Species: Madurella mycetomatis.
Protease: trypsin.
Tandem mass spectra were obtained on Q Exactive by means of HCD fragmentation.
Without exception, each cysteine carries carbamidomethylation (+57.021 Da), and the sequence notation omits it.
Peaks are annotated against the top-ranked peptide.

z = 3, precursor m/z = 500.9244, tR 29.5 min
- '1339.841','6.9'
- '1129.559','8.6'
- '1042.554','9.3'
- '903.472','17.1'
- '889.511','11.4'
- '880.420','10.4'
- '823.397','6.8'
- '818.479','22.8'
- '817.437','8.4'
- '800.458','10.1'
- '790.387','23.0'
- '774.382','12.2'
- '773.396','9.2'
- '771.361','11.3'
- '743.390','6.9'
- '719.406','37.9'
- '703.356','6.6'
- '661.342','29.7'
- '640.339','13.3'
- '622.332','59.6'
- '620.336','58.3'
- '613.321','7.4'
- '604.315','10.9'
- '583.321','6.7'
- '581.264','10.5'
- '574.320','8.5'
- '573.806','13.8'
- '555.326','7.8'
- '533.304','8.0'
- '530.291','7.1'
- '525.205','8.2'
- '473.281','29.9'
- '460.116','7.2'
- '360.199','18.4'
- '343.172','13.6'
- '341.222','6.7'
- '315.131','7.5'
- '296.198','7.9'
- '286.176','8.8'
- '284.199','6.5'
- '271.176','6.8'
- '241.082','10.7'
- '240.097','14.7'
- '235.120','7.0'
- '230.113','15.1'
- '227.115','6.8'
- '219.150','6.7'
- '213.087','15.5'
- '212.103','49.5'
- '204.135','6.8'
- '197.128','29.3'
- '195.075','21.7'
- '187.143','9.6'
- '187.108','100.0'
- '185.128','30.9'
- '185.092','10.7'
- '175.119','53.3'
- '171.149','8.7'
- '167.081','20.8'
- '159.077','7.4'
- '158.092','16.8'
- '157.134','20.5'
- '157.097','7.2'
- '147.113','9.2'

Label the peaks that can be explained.
y1 +R = 175.119, y3 +NA = 360.199, y4 +L = 473.281, y6 +GM = 661.342, y7 +E = 790.387, y8 +L = 903.472, y9++ +R = 530.291, y10++ +S = 573.806, y11++ +P = 622.332, y1-NH3 = 158.092, y3-NH3 = 343.172, y9-NH3 = 1042.554, y11-H2O++ = 613.321, b2-H2O = 240.097, b2-NH3 = 241.082, b5-NH3 = 581.264, b7-NH3 = 823.397, b8-NH3 = 880.420, a2 = 230.113, internal PSRLE = 583.321, internal PSRLEG = 640.339

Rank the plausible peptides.
QEPSRLEGMLNAR
Est. probability: 99%